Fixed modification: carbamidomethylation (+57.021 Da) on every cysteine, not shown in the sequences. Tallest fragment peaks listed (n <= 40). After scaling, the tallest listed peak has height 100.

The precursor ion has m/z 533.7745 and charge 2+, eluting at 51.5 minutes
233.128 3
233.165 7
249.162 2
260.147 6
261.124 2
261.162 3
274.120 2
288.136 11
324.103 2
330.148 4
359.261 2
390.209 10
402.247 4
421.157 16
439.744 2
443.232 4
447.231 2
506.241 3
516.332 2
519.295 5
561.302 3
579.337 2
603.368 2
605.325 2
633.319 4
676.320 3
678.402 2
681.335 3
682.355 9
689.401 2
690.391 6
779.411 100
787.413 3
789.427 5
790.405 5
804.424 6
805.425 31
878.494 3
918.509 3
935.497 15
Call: MGVPYCIVK (confidence 0.99)
Chemical formula: C48H79N11O12S2
Monoisotopic mass: 1065.5351 Da
Precursor error: -0.6 ppm
Share of listed intensity explained: 55%
Cleavages seen: 6 of 8
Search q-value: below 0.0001
Measured neutral mass: 1065.534 Da
Interpreted peaks: 233.128 int PY-CO | 260.147 y(4)(2+) | 261.124 int PY | 274.120 int CI | 288.136 b(3) | 359.261 y(3) | 390.209 y(6)(2+) | 439.744 y(7)(2+) | 519.295 y(4) | 682.355 y(5) | 779.411 y(6) | 935.497 y(8)

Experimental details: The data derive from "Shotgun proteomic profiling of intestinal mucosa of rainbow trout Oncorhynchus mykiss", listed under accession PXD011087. This one is from Oncorhynchus mykiss. The sample: material: posterior intestinal mucosa; treatment: mock exposure (sterile tryptic soya broth); time: 3 days post exposure; extract: FASP tryptic digest. The digesting enzyme was trypsin. MS/MS acquired on TripleTOF 5600.